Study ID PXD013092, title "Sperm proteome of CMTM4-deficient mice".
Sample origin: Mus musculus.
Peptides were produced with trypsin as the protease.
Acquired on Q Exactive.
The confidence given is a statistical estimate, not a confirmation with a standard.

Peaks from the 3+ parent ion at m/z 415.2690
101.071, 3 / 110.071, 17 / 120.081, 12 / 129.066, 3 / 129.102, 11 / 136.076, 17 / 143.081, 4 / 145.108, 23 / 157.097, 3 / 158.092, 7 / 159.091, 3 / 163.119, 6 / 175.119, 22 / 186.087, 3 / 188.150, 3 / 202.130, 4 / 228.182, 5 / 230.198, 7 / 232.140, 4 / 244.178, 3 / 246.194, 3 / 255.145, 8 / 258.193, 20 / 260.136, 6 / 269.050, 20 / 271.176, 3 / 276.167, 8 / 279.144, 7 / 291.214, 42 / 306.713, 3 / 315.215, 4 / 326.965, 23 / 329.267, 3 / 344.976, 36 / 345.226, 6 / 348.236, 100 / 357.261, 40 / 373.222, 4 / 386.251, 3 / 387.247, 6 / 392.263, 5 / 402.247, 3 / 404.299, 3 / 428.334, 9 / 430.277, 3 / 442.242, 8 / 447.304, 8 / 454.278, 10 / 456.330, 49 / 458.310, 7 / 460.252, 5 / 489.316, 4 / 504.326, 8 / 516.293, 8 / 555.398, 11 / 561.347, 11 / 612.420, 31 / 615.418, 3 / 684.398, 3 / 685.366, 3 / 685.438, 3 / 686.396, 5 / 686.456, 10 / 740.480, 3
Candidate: [iTRAQ4plex]-LVVVGAGGVGK[iTRAQ4plex]
Confidence in the match: very high, 99%
Other possibilities: n/a
Modifications: an iTRAQ 4-plex tag on the N-terminus and an iTRAQ 4-plex tag on K11
Elemental formula: C51[13C]6H102N14[15N]2O14
Intensity explained: 54%
Backbone bonds with an ion: 10 of 10
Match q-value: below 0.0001
Order not fixed by the main ion series: none
Peaks accounted for:
101.071  GA-CO internal
129.066  GA internal
129.102  VG-CO internal
145.108  intact tag
157.097  VG internal
186.087  GAG internal
230.198  a_1
258.193  b_1
291.214  y_1
329.267  a_2
348.236  y_2
357.261  b_2
428.334  a_3
430.277  y_3-NH3
447.304  y_3
456.330  b_3
504.326  y_4
555.398  b_4
561.347  y_5
612.420  b_5
740.480  b_7